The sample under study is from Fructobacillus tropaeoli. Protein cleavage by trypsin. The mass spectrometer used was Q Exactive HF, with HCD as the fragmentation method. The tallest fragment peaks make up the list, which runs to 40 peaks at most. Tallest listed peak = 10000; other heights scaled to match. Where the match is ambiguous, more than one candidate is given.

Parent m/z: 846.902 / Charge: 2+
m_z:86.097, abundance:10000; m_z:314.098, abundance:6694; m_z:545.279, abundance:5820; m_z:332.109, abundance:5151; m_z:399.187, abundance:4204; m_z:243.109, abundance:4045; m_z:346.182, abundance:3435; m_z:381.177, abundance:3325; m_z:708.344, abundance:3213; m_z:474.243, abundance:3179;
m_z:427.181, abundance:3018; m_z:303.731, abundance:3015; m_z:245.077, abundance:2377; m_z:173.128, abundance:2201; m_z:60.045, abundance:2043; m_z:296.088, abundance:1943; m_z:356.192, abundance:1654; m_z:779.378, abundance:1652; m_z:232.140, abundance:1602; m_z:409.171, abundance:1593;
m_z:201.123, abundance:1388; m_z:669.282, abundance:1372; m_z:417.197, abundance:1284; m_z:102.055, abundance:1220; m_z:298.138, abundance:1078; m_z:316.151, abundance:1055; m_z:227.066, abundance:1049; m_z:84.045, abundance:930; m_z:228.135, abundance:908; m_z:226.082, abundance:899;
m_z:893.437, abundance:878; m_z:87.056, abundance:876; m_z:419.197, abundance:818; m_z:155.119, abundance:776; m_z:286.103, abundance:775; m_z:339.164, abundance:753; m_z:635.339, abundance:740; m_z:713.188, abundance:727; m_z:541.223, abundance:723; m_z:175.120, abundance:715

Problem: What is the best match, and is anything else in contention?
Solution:
1. EDSINQLNAYAQNGR (almost certain)

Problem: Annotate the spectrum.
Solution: 175.120 is y1, 232.140 is y2, 346.182 is y3, 474.243 is y4, 545.279 is y5, 708.344 is y6, 779.378 is y7, 245.077 is b2, 332.109 is b3, 227.066 is b2-H2O, 314.098 is b3-H2O, 427.181 is b4-H2O, 541.223 is b5-H2O, 669.282 is b6-H2O, 102.055 is a1, 173.128 is int SI-CO, 201.123 is int SI, 228.135 is int IN, 243.109 is int NQ, 298.138 is int DSI-H2O, 316.151 is int DSI, 356.192 is int INQ, 60.045 is imm(S), 84.045 is imm(E-H2O), 86.097 is imm(L/I), 87.056 is imm(N)

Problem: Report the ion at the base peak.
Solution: m/z 86.097, ion imm(L/I), the immonium ion of leucine or isoleucine.

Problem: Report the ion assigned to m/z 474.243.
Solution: mz=474.243; ion=y4; description=the last 4 residues (QNGR), charge 1+